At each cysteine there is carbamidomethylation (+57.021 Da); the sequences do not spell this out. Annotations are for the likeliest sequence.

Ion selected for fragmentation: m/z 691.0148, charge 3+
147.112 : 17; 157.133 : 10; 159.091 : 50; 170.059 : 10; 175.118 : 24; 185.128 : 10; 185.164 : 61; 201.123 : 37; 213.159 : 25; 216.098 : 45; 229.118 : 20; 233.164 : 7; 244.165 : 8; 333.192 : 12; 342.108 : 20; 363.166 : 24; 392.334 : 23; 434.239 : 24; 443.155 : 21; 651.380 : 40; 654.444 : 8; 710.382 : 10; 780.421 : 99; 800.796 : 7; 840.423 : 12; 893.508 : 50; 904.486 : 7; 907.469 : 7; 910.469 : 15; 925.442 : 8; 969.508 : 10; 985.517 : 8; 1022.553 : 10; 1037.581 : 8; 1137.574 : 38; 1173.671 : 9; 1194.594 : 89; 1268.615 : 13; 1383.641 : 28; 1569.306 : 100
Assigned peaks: 147.11 = y1+, 333.19 = y2+, 434.24 = y3+, 710.38 = y5+, 910.47 = y7+, 1268.62 = y10+, 1383.64 = y11+, 213.16 = b2+, 185.16 = a2+, 363.17 = int(SQF), 159.09 = immonium W
Interpretation: IVSQFIDDDKAEYITWK
Confidence in the match: secure, 99%
Mods: none
Monoisotopic mass: 2070.0310 Da
Mass error: -4.1 ppm
Share of listed intensity explained: 27%
Cleavages seen: 8 of 16
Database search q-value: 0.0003
Order not fixed by the main ion series: I1-V2, S3-I6, D8-K10, A11-E12, Y13-I14
Further peaks fit a co-eluting peptide: WGDEIEYTLVR, 2+, precursor 690.84. Ions: 175.12 = y1+, 651.38 = y5+, 780.42 = y6+, 893.51 = y7+, 1022.55 = y8+, 1137.57 = y9+, 1194.59 = y10+

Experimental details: Organism of origin: Schistosoma mansoni. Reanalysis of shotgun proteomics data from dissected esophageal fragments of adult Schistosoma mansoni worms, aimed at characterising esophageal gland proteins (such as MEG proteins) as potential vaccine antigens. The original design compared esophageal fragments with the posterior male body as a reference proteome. Proteolysis: trypsin. Spectra were acquired on Q Exactive HF.